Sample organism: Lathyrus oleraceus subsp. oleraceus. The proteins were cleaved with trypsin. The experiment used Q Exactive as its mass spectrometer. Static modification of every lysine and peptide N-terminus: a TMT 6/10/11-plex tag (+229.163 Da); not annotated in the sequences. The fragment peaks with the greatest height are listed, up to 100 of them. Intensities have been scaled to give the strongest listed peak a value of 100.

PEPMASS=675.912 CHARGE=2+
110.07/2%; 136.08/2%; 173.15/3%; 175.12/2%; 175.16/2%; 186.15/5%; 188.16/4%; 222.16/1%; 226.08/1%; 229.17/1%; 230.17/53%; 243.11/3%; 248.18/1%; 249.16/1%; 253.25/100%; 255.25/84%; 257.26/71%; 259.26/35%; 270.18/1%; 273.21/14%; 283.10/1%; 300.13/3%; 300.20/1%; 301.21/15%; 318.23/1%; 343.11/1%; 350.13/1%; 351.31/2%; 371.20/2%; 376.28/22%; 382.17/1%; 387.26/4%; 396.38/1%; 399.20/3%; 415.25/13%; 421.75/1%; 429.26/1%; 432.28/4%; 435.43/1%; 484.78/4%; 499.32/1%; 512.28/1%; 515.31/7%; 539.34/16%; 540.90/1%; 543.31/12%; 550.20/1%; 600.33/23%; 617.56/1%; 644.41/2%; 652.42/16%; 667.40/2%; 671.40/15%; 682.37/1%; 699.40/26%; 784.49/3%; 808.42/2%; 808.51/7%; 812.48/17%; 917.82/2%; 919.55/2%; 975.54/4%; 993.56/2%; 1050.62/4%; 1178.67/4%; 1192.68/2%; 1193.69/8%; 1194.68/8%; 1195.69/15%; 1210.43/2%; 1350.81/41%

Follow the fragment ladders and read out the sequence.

For precursor m/z 675.912 and charge 2+: neutral mass 1349.809 Da.

y ions, from the C-terminus, starting at water plus a proton (19.018):
y1 376.28: +357.26 = K(+229.16)
y2 539.34: +163.06 = Y
y3 652.42: +113.08 = L/I
y(n) 808.51: +156.09 = a gap that may be R, or G + V (this step gives no order)
y(n) 1050.62: +242.11 = a gap that may be E + L/I, or N + Q (this step gives no order)
From the last y ion to the intact peptide (MH+): 300.20 = A with the terminal +229.16

From a start of one proton (1.007), the b ions read from the N-terminal end:
b1 301.21: +300.20 = A with the terminal +229.16
b2 415.25: +114.04 = N
b3 543.31: +128.06 = Q
b4 600.33: +57.02 = G
b5 699.40: +99.07 = V
b6 812.48: +113.08 = L/I
b7 975.54: +163.06 = Y
How far from the last b ion to MH+ minus water? 357.27 = K(+229.16)

The assignment is ANQGVLYK, and calculation gives its mass as 1349.807 Da. These steps cannot tell L from I.

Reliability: 0.99
Identified fragments: 376.28 -> y1 +K; 539.34 -> y2 +Y; 652.42 -> y3 +L; 808.51 -> y5 +GV; 1050.62 -> y7 +NQ; 301.21 -> b1 +A; 415.25 -> b2 +N; 543.31 -> b3 +Q; 600.33 -> b4 +G; 699.40 -> b5 +V; 812.48 -> b6 +L; 975.54 -> b7 +Y; 919.55 -> y6-NH3; 682.37 -> b5-NH3; 273.21 -> a1; 387.26 -> a2; 515.31 -> a3; 671.40 -> a5; 784.49 -> a6; 667.40 -> parent-NH3²⁺; 1350.81 -> parent; 270.18 -> internal GVL; 300.13 -> internal NQG; 399.20 -> internal NQGV; 136.08 -> Imm-Y; 230.17 -> cleaved tag